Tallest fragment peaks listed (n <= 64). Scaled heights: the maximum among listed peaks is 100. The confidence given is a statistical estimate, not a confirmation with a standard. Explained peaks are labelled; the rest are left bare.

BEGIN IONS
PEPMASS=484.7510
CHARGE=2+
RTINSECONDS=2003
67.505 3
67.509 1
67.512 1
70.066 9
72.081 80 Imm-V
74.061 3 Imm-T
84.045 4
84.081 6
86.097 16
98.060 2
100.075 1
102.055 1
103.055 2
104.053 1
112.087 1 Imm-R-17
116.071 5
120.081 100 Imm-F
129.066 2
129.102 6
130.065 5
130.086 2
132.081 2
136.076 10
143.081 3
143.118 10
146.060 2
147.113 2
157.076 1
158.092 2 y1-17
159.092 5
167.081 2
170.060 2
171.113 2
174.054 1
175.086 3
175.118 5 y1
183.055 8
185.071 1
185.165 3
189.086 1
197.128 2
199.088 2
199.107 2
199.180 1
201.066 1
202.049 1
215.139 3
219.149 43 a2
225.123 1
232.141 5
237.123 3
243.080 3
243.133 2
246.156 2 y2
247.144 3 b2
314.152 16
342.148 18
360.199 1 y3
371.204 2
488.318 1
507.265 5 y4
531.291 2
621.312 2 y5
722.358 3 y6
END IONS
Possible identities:
1. FVTNFNAR (confidence 0.99)
Modifications: none | Elemental formula: C44H65N13O12 | Theoretical neutral mass: 967.4876 Da | Mass error: -0.1 ppm | Matched intensity: 56% | Backbone bonds with an ion: 6 of 7 | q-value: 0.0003 | From protein: Nicotinate phosphoribosyltransferase (BG04_3537, A0A0B6ALT8) | Neutral mass: 967.487 Da | Order taken from the database: F1-V2

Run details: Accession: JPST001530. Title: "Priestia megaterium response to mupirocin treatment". Derived from Priestia megaterium NBRC 15308 = ATCC 14581. Experimental condition: strain: NBRC 15308 (ATCC 14581). Digestion of the proteins employed trypsin. Instrument = Q Exactive.